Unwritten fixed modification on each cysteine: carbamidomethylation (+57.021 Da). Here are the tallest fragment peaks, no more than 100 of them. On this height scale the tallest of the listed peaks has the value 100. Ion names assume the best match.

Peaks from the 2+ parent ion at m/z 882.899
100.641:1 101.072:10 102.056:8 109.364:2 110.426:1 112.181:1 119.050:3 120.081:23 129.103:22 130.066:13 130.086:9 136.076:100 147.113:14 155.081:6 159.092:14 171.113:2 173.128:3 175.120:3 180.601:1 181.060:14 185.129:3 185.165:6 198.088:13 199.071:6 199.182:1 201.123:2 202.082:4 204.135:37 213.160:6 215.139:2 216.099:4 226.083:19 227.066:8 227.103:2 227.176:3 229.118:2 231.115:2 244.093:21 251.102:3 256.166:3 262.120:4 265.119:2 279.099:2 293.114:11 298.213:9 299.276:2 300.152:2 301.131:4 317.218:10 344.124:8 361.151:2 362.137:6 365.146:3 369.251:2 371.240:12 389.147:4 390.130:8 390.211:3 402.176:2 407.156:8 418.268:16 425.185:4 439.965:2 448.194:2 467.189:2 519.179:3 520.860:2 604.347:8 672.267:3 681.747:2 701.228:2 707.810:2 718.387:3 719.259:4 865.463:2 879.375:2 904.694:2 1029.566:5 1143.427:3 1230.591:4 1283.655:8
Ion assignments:
y1 +K: 147.113
y2 +G: 204.135
y3 +L: 317.218
y4 +T: 418.268
y5 +W: 604.347
y6 +N: 718.387
y7 +F: 865.463
b2 +QD: 244.093
b3 +Y: 407.156
y1-H2O: 129.103
y1-NH3: 130.086
b2-H2O: 226.083
b2-NH3: 227.066
b3-H2O: 389.147
b3-NH3: 390.130
b4-NH3: 519.179
b6-H2O: 719.259
b9-H2O: 1143.427
a1: 101.072
a2: 216.099
int(LG): 171.113
int(SN): 202.082
int(TL): 215.139
int(DY-CO): 251.102
int(FN): 262.120
int(YE-CO): 265.119
int(DY): 279.099
int(YE): 293.114
int(NW): 301.131
int(SNY): 365.146
int(NWT): 402.176
int(NYF): 425.185
immonium E: 102.056
immonium F: 120.081
immonium Y: 136.076
immonium W: 159.092
Top hit: QDYESNYFNWTLGK (prob. 99%)
Molecular formula: C81H109N19O26; Theoretical neutral mass: 1763.7791 Da; Matched intensity: 69%; Backbone bonds with an ion: 9 of 13; Residues whose order the peaks leave open: Q1-D2, E4-Y7

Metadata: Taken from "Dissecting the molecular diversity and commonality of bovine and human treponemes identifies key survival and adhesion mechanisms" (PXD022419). Conditions of this sample: material: cell pellet. The protease here was trypsin. Run on Q Exactive.